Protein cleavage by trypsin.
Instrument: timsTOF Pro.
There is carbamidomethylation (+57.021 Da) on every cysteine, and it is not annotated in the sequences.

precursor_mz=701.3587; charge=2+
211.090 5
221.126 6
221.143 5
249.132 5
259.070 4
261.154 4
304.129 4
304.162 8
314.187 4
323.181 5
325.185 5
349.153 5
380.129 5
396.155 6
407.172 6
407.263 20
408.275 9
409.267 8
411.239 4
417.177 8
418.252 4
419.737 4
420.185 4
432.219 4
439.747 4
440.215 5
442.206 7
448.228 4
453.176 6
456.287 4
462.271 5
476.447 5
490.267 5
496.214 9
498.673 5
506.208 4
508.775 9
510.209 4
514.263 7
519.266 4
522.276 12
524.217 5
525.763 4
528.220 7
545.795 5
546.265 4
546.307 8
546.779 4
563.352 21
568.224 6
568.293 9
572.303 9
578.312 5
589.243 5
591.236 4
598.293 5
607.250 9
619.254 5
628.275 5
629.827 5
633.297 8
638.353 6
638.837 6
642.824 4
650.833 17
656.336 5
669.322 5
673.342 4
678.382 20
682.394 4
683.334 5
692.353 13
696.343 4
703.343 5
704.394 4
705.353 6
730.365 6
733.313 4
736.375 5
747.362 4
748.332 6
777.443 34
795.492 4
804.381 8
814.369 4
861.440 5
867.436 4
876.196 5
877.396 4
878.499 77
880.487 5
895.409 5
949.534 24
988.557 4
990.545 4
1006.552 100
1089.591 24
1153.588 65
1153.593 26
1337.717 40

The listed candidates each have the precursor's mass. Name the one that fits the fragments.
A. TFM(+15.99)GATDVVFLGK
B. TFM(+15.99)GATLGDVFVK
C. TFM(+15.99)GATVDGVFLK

C; TFM(+15.99)GATVDGVFLK. Per candidate, the matched b and y ions number 11 for A, 10 for B and 13 for C.

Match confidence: 99%
Annotation: y3 at 407.263; y5 at 563.352; y6 at 678.382; y7 at 777.443; y8 at 878.499; y8++ at 439.747; y9 at 949.534; y10 at 1006.552; y11 at 1153.593; y12++ at 650.833; b3 at 396.155; b4 at 453.176; b5 at 524.217; y10-H2O at 988.557; y11-CH4SO at 1089.591; y11-H2O++ at 568.293; b5-H2O at 506.208; b6-H2O at 607.250; a2 at 221.126; precursor-H2O++ at 692.353; internal GVF at 304.162